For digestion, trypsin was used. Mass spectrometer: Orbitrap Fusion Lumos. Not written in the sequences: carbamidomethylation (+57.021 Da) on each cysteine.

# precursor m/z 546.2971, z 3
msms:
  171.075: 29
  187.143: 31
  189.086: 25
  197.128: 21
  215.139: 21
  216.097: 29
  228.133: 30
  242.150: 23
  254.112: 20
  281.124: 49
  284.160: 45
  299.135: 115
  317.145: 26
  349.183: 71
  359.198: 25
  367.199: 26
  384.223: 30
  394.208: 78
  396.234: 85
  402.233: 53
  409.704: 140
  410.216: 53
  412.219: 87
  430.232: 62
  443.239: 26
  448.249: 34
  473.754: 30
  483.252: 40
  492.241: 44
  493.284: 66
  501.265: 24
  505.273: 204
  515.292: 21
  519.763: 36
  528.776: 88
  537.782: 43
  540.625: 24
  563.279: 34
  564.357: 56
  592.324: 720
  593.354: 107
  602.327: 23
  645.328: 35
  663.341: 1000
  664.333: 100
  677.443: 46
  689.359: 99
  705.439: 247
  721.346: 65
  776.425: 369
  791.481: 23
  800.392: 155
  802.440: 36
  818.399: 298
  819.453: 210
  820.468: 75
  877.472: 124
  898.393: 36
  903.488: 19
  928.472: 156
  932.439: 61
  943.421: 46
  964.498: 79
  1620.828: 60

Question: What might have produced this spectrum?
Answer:
* RPAAPVINPGTASSGNK, probability 0.99

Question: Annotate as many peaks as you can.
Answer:
y9: 818.40
b7: 705.44
y9-H2O: 800.39
y9++: 409.70
y7: 664.33
b4: 396.23
b5: 493.28
y8: 721.35
y10: 932.44
a7: 677.44
y5: 492.24
y6: 563.28
GTAS internal: 317.15
precursor-NH3+++: 540.63